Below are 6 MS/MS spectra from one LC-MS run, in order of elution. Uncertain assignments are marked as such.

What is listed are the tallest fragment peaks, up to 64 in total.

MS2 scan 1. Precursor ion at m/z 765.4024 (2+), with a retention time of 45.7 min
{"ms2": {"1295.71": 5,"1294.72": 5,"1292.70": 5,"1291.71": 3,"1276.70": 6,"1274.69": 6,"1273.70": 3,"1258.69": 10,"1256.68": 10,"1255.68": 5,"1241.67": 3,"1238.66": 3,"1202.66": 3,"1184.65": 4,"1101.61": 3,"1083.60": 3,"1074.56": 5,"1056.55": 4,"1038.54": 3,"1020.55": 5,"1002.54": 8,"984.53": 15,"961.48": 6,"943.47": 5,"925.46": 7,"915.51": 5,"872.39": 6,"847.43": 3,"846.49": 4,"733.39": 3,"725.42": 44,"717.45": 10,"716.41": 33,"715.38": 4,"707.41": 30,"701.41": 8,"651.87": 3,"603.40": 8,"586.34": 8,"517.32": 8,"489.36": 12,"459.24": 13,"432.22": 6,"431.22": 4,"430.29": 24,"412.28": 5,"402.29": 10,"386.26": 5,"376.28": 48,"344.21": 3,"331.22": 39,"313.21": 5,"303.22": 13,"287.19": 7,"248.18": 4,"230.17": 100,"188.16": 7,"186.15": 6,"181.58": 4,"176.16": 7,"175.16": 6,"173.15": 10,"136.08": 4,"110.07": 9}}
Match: [TMT6plex]-TVSS[Phospho]ENNIK[TMT6plex]
How sure: 99%
Other possibilities: none in contention
Chemical formula: C56[13C]8H111N14[15N]2O24P
Theoretical neutral mass: 1528.7904 Da
Bonds covered: 8 of 8
Protein: Uncharacterized protein (PF3D7_0504800, C0H4C4)
Protein positions: 4693-4701
Species: Plasmodium falciparum
Peak assignments:
m/z 230.17: intact tag
m/z 303.22: a1
m/z 331.22: b1
m/z 376.28: y1
m/z 402.29: a2
m/z 412.28: b2-H2O
m/z 430.29: b2
m/z 489.36: y2
m/z 517.32: b3
m/z 586.34: b4-H3PO4
m/z 603.40: y3
m/z 715.38: b5-H3PO4
m/z 716.41: precursor-H3PO4++
m/z 717.45: y4
m/z 846.49: y5
m/z 915.51: y6-H3PO4
m/z 943.47: b7-H3PO4
m/z 1002.54: y7-H3PO4
m/z 1056.55: b8-H3PO4
m/z 1101.61: y8-H3PO4

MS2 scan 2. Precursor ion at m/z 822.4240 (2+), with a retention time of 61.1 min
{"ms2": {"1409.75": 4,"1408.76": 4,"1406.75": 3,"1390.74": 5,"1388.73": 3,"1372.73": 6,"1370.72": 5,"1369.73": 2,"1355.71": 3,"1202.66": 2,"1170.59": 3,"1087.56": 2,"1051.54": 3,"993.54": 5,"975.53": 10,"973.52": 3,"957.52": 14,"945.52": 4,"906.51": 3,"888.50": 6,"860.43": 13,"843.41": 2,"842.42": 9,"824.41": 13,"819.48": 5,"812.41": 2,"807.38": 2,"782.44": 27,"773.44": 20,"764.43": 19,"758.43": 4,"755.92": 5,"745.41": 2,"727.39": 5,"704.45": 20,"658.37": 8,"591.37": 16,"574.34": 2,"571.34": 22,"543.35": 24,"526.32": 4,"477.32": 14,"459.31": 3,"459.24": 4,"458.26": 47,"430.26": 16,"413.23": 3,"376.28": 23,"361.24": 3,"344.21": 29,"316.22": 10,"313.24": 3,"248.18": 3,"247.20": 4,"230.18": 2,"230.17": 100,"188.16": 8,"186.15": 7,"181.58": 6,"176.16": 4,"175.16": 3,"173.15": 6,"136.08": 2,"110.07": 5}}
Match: [TMT6plex]-NNISS[Phospho]DINTK[TMT6plex]
How sure: 95%
Other possibilities: none in contention
Chemical formula: C60[13C]8H117N16[15N]2O26P
Theoretical neutral mass: 1642.8333 Da
Bonds covered: 9 of 9
Protein: DNA-directed RNA polymerase subunit (PF3D7_0318200, O77375)
Protein positions: 1646-1655
Species: Plasmodium falciparum
Peak assignments:
m/z 230.17: intact tag
m/z 316.22: a1
m/z 344.21: b1
m/z 376.28: y1
m/z 430.26: a2
m/z 458.26: b2
m/z 459.31: y2-H2O
m/z 477.32: y2
m/z 543.35: a3
m/z 571.34: b3
m/z 574.34: y3-NH3
m/z 591.37: y3
m/z 658.37: b4
m/z 704.45: y4
m/z 727.39: b5-H3PO4
m/z 773.44: precursor-H3PO4++
m/z 819.48: y5
m/z 842.42: b6-H3PO4
m/z 888.50: y6-H3PO4
m/z 975.53: y7-H3PO4
m/z 1170.59: b9-H3PO4
m/z 1202.66: y9-H3PO4

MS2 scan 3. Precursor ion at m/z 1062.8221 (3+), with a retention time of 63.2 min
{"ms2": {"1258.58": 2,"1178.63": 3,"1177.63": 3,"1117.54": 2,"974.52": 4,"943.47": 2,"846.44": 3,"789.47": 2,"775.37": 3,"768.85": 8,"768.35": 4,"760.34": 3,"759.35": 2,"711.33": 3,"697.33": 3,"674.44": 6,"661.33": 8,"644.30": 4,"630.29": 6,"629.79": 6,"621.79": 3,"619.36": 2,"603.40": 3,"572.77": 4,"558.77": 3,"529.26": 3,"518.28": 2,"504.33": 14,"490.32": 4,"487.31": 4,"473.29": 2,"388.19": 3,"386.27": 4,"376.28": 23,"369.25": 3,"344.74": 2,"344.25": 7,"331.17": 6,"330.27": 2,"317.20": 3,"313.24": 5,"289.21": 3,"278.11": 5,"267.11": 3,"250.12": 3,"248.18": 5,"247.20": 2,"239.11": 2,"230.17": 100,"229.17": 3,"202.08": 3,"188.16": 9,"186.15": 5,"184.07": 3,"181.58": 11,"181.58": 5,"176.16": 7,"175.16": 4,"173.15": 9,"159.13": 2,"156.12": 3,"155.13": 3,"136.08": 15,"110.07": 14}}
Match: [TMT6plex]-RC[Carbamidomethyl]DNVS[Phospho]NSNYNYVNGTTEDAVQK[TMT6plex]
How sure: 85%
Other possibilities: [TMT6plex]-RC[Carbamidomethyl]DNVSNS[Phospho]NYNYVNGTTEDAVQK[TMT6plex] (confidence 10%)
The site of the modification is ambiguous.
Chemical formula: C123[13C]8H207N36[15N]2O50PS
Theoretical neutral mass: 3185.4491 Da
Bonds covered: 9 of 22
Protein: Glutamate dehydrogenase, putative (PF3D7_0802000, Q8IAM0)
Protein positions: 809-831
Species: Plasmodium falciparum
Peak assignments, taking the likeliest candidate:
m/z 136.08: imm. Y
m/z 230.17: intact tag
m/z 331.17: b3++
m/z 376.28: y1
m/z 386.27: b1
m/z 388.19: b4++
m/z 487.31: y2-NH3
m/z 504.33: y2
m/z 529.26: b7-H3PO4++
m/z 572.77: b8-H3PO4++
m/z 603.40: y3
m/z 629.79: b9-H3PO4++
m/z 630.29: b9-H3PO4++ isotope
m/z 644.30: b3-NH3
m/z 661.33: b3
m/z 674.44: y4
m/z 711.33: b10-H3PO4++
m/z 768.35: b11-H3PO4++
m/z 775.37: b4
m/z 789.47: y5
m/z 943.47: b6-H3PO4
m/z 1177.63: y9
m/z 1178.63: y9 isotope
m/z 1258.58: b9-H3PO4

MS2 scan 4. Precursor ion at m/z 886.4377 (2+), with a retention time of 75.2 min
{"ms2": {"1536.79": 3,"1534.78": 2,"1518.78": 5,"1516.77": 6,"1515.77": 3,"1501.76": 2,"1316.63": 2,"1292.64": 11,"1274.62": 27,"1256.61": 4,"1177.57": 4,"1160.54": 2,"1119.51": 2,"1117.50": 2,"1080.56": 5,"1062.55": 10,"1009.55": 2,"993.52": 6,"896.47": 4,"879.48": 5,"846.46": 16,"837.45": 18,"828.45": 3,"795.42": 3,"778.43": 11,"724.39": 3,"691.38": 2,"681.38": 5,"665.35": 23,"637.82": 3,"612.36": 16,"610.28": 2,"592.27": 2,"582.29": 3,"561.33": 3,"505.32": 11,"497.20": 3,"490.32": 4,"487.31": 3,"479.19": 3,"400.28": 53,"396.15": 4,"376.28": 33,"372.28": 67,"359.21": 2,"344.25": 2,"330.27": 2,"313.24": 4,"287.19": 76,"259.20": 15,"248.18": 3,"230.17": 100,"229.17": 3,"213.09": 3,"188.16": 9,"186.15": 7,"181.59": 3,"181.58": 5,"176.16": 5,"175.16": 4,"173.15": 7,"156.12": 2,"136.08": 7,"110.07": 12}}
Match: [TMT6plex]-GIPDS[Phospho]NTLC[Carbamidomethyl]EK[TMT6plex]
How sure: 99%
Other possibilities: none in contention
Chemical formula: C66[13C]8H125N16[15N]2O27PS
Theoretical neutral mass: 1770.8629 Da
Bonds covered: 9 of 10
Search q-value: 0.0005
Protein: Alpha/beta hydrolase, putative (PF3D7_0403800, Q8I1Z1)
Protein positions: 361-371
Species: Plasmodium falciparum
Peak assignments:
m/z 213.09: int PD
m/z 230.17: intact tag
m/z 259.20: a1
m/z 287.19: b1
m/z 372.28: a2
m/z 376.28: y1
m/z 400.28: b2
m/z 487.31: y2-H2O
m/z 505.32: y2
m/z 612.36: b4
m/z 637.82: y9-H3PO4++
m/z 665.35: y3
m/z 681.38: b5-H3PO4
m/z 778.43: y4
m/z 795.42: b6-H3PO4
m/z 837.45: precursor-H3PO4++
m/z 879.48: y5
m/z 896.47: b7-H3PO4
m/z 993.52: y6
m/z 1009.55: b8-H3PO4
m/z 1062.55: y7-H3PO4
m/z 1177.57: y8-H3PO4
m/z 1274.62: y9-H3PO4

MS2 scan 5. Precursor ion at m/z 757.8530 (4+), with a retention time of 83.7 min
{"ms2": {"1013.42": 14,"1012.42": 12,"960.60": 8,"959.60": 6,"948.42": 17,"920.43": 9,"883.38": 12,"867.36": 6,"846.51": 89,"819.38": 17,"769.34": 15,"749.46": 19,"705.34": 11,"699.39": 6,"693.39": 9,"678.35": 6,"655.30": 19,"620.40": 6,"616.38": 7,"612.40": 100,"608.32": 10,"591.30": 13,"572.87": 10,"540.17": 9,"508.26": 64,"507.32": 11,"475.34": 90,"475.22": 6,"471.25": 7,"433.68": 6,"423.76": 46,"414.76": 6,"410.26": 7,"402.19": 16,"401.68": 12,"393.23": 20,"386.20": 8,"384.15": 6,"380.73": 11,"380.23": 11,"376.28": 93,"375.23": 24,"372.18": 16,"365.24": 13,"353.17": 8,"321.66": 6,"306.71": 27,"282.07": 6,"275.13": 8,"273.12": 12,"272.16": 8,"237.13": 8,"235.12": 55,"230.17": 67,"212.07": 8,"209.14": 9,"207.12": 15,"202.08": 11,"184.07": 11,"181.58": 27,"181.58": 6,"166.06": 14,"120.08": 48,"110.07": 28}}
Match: [TMT6plex]-YDM[Oxidation]NNEFS[Phospho]NDENSALIPHHVK[TMT6plex]
How sure: 60%
Other possibilities: [TMT6plex]-YDM[Oxidation]NNEFSNDENS[Phospho]ALIPHHVK[TMT6plex] (confidence 40%)
The site of the modification is ambiguous.
Protein: Cation transporting P-ATPase (PF3D7_0504000, Q8I461)
Protein positions: 1886-1906
Species: Plasmodium falciparum
Peak assignments, taking the likeliest candidate:
m/z 110.07: imm. H
m/z 120.08: imm. F
m/z 184.07: int NS-H2O
m/z 202.08: int NS
m/z 207.12: int PH-CO
m/z 209.14: int HV-CO
m/z 230.17: intact tag
m/z 235.12: int PH
m/z 237.13: int HV
m/z 272.16: int SAL
m/z 273.12: int NSA
m/z 275.13: int HH
m/z 306.71: y3++
m/z 365.24: a1
m/z 372.18: int PHH
m/z 375.23: y4++
m/z 376.28: y1
m/z 386.20: int NSAL
m/z 393.23: b1
m/z 423.76: y5++
m/z 471.25: int PHHV
m/z 475.34: y2
m/z 508.26: b2
m/z 591.30: b3-CH4SO
m/z 612.40: y3
m/z 655.30: b3
m/z 705.34: b4-CH4SO
m/z 749.46: y4
m/z 769.34: b4
m/z 819.38: b5-CH4SO
m/z 846.51: y5
m/z 883.38: b5
m/z 948.42: b6-CH4SO
m/z 959.60: y6
m/z 1012.42: b6
m/z 1013.42: b6 isotope

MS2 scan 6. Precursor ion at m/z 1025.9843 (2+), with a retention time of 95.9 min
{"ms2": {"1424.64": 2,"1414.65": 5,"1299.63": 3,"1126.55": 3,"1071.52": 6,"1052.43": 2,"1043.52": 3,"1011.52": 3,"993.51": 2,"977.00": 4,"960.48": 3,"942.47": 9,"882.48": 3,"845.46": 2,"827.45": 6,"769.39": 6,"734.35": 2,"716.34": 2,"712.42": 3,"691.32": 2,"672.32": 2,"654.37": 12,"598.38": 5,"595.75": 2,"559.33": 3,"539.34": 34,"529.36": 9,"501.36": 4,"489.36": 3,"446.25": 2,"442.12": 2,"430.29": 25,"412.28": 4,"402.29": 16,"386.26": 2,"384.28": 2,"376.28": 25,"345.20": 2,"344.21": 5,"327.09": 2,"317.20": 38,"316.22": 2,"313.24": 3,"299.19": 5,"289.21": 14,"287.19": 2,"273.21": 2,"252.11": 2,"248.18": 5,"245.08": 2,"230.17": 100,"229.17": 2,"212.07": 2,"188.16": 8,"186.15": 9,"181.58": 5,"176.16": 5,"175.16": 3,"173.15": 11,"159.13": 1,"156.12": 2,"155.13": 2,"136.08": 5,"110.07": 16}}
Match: [TMT6plex]-SLVS[Phospho]NDDEIDDYK[TMT6plex]
How sure: 99%
Other possibilities: none in contention
Chemical formula: C79[13C]8H138N17[15N]2O35P
Theoretical neutral mass: 2049.9549 Da
Bonds covered: 10 of 12
Protein: Uncharacterized protein (PF3D7_1122500, Q8IIE1)
Protein positions: 236-248
Species: Plasmodium falciparum
Peak assignments:
m/z 136.08: imm. Y
m/z 230.17: intact tag
m/z 245.08: int DE
m/z 289.21: a1
m/z 317.20: b1
m/z 376.28: y1
m/z 402.29: a2
m/z 412.28: b2-H2O
m/z 430.29: b2
m/z 501.36: a3
m/z 529.36: b3
m/z 539.34: y2
m/z 598.38: b4-H3PO4
m/z 654.37: y3
m/z 712.42: b5-H3PO4
m/z 769.39: y4
m/z 827.45: b6-H3PO4
m/z 882.48: y5
m/z 942.47: b7-H3PO4
m/z 977.00: precursor-H3PO4++
m/z 993.51: y6-H2O
m/z 1011.52: y6
m/z 1071.52: b8-H3PO4
m/z 1126.55: y7
m/z 1299.63: b10-H3PO4
m/z 1414.65: b11-H3PO4
m/z 1424.64: y10-H3PO4

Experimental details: Derived from Plasmodium falciparum 3D7. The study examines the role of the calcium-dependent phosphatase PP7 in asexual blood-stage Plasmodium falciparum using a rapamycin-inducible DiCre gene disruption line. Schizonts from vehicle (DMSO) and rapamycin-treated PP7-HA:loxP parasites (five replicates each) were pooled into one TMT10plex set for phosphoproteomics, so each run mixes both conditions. Sample conditions: strain: 3D7 DiCre PP7-HA:loxP; material: schizonts (saponin-lysed parasite pellet); medium: RPMI 1640 with Albumax II in human erythrocytes; extract: SMOAC phosphopeptide enrichment, basic reversed-phase fractionation; tmt channels: vehicle (DMSO) vs rapamycin-induced PP7 disruption, 5 each; fraction: fraction 4. Proteins were cut into peptides with trypsin. For these measurements the instrument was Orbitrap Eclipse and fragmentation was done by HCD.